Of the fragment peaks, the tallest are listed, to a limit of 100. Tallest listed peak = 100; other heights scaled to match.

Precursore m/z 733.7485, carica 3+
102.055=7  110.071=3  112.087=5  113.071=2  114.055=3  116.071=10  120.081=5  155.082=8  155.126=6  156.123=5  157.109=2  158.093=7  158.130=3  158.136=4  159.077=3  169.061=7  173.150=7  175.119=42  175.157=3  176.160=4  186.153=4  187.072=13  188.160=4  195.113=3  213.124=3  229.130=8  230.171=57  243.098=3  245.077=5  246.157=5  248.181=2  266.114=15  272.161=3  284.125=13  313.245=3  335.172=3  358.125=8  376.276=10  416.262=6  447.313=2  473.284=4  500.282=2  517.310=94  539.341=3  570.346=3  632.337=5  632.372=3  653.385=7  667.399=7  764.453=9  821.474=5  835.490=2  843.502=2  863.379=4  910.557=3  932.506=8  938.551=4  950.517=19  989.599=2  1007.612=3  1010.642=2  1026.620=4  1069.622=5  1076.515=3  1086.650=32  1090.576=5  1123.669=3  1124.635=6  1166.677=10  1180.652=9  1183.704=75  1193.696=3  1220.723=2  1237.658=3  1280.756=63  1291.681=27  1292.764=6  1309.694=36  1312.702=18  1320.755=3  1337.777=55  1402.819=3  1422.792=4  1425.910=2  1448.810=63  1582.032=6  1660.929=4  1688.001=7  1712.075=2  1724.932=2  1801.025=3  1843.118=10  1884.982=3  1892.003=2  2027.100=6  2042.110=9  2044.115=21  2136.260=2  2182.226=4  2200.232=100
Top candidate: (ac)-AEDMETK(tmt)IK(tmt)NYK(tmt) 90%
Molecular formula: C89[13C]12H166N19[15N]3O29S
Calculated mass: 2198.2225 Da
Matched intensity: 10%
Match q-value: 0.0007
Organism: Homo sapiens
Order taken from the database: M4-E5, T6-K7
Fragment ions:
mz,ion
102.055,Imm-E
114.055,b1
230.171,cleaved tag
243.098,b2
358.125,b3
376.276,y1
539.341,y2
653.385,y3
1010.642,y4
1076.515,b7
1582.032,y7

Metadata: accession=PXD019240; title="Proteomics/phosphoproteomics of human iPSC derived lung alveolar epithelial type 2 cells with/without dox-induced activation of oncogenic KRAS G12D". The sample was taken from Homo sapiens. Sample details: strain: iPSC line with NKX2-1 GFP and SFTPC tdTomato reporters; material: iPSC-derived alveolar epithelial type 2 cells; genotype: doxycycline-inducible KRAS G12D in AAVS1; extract: whole proteome; tmt mix: doxycycline vs vehicle. Proteins were proteolysed with trypsin. For these measurements the instrument was Q Exactive HF-X. Processing: isotope clusters collapsed and converted to charge 1; other peaks left as measured.